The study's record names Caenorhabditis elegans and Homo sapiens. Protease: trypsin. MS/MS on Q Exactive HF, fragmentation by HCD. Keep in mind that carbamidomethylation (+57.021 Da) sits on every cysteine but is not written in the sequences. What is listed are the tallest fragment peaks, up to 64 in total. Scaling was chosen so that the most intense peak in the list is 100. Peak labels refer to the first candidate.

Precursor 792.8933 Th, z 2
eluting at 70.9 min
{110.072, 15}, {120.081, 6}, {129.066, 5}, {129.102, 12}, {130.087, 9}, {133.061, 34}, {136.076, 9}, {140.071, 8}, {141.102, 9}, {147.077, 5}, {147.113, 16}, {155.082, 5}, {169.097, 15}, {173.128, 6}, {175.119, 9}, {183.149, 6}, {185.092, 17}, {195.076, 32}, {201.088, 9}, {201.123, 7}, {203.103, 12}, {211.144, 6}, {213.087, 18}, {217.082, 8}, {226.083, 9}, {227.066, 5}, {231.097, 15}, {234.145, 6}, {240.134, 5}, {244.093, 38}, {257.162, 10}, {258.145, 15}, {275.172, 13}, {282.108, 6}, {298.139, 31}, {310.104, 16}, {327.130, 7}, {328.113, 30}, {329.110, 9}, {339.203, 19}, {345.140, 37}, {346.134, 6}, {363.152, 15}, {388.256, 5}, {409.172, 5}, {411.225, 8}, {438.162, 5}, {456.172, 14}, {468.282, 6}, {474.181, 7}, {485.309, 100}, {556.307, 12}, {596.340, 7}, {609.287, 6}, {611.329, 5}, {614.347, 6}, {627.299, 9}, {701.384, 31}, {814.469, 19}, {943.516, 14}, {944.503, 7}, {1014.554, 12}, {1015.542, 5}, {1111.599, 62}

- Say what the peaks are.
  147.11 = y1+; 275.17 = y2+; 388.26 = y3+; 485.31 = y4+; 614.35 = y5+; 701.38 = y6+; 814.47 = y7+; 943.52 = y8+; 1014.55 = y9+; 1111.60 = y10+; 556.31 = y10++; 231.10 = b2+; 474.18 = b4+; 129.10 = y1-H2O+; 130.09 = y1-NH3+; 257.16 = y2-H2O+; 258.15 = y2-NH3+; 468.28 = y4-NH3+; 596.34 = y5-H2O+; 611.33 = y11-H2O++; 213.09 = b2-H2O+; 328.11 = b3-H2O+; 456.17 = b4-H2O+; 203.10 = a2+; 141.10 = int(PA-CO); 169.10 = int(PA); 173.13 = int(IS-CO); 183.15 = int(PL-CO); 201.09 = int(AE); 201.12 = int(IS); 211.14 = int(PL); 217.08 = int(TD); 244.09 = int(DQ); 298.14 = int(PAE); 327.13 = int(TDQ-H2O); 339.20 = int(PLQ); 345.14 = int(TDQ); 411.23 = int(PAEI); 627.30 = int(PAEISE)

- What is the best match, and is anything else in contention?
  ETDQPAEISEPLQK
Confidence: 99%

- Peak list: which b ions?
  b2 and b4.

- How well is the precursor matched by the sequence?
  The calculated m/z equals 792.8912; accordingly, the error equals +2.6 ppm.

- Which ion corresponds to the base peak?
  m/z: 485.309 | Ion: y4+ | Description: the last 4 residues (PLQK), charge 1+

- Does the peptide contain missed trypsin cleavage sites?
  Zero.